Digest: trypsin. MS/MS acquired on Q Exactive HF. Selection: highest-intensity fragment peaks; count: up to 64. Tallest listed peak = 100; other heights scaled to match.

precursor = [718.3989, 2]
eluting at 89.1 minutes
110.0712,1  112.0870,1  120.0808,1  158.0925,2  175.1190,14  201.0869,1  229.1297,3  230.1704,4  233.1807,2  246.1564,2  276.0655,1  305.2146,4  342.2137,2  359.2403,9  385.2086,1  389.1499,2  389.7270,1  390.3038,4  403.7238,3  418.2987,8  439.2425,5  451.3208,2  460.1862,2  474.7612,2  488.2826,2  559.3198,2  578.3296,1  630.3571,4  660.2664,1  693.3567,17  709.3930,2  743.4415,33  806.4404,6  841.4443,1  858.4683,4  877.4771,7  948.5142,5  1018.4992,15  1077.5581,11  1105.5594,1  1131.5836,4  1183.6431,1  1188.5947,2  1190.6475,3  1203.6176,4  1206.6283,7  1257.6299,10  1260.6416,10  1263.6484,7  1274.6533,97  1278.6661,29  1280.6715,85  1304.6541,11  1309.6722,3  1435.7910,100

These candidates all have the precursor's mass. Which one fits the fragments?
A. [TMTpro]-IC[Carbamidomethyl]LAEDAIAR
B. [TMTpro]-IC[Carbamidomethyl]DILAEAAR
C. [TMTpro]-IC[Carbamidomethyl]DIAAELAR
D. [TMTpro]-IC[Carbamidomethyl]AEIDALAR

C, sequence [TMTpro]-IC[Carbamidomethyl]DIAAELAR. The number of matched b and y ions is 9 for A, 11 for B, 17 for C and 9 for D.

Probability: 0.99
Assigned peaks: 175.1190 (y1+) | 246.1564 (y2+) | 359.2403 (y3+) | 488.2826 (y4+) | 559.3198 (y5+) | 630.3571 (y6+) | 743.4415 (y7+) | 858.4683 (y8+) | 1018.4992 (y9+) | 418.2987 (b1+) | 578.3296 (b2+) | 693.3567 (b3+) | 806.4404 (b4+) | 877.4771 (b5+) | 948.5142 (b6+) | 1077.5581 (b7+) | 1190.6475 (b8+) | 158.0925 (y1-NH3+) | 229.1297 (y2-NH3+) | 342.2137 (y3-NH3+) | 841.4443 (y8-NH3+) | 390.3038 (a1+) | 709.3930 (precursor-H2O++) | 1435.7910 (precursor+) | 385.2086 (int(IAAE)) | 389.1499 (int(C[Carbamidomethyl]DI)) | 460.1862 (int(C[Carbamidomethyl]DIA)) | 112.0870 (imm R-NH3) | 305.2146 (cleaved tag)